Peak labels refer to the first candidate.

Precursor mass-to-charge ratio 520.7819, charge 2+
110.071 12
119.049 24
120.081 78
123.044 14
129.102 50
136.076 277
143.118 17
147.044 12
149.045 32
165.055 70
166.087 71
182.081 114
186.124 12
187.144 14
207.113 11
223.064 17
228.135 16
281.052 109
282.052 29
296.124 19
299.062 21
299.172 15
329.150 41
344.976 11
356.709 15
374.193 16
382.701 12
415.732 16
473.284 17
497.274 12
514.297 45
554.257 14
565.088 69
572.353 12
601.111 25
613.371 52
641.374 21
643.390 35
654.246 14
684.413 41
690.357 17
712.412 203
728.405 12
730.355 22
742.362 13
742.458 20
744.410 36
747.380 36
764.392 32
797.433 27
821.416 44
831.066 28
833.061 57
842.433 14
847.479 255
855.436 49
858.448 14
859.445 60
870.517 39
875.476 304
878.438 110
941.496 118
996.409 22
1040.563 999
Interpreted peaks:
166.087 y1
329.150 y2
855.436 y7
186.124 b2
641.374 b6
712.412 b7
356.709 b7^2
875.476 b8
858.448 b8-17
684.413 a7
847.479 a8
120.081 Imm-F
136.076 Imm-Y
Possible sequences:
* GKIRDAAYF, probability 99%
Modified residues: none; Formula: C48H73N13O13; Calculated mass: 1039.5451 Da; Mass error: +4.0 ppm; Explained intensity: 34%; Backbone bonds with an ion: 4 of 8; Protein: TPR and ankyrin repeat-containing protein 1 (TRANK1, O15050); Location: 1794-1802; Species: Homo sapiens; Precursor neutral mass: 1039.549 Da; Order not fixed by the main ion series: G1-K2, I3-A6

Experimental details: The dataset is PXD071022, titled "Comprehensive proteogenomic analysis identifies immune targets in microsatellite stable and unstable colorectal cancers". This one is from Homo sapiens. Enzyme field: none; sample not digested. Spectra were acquired on Orbitrap Ascend.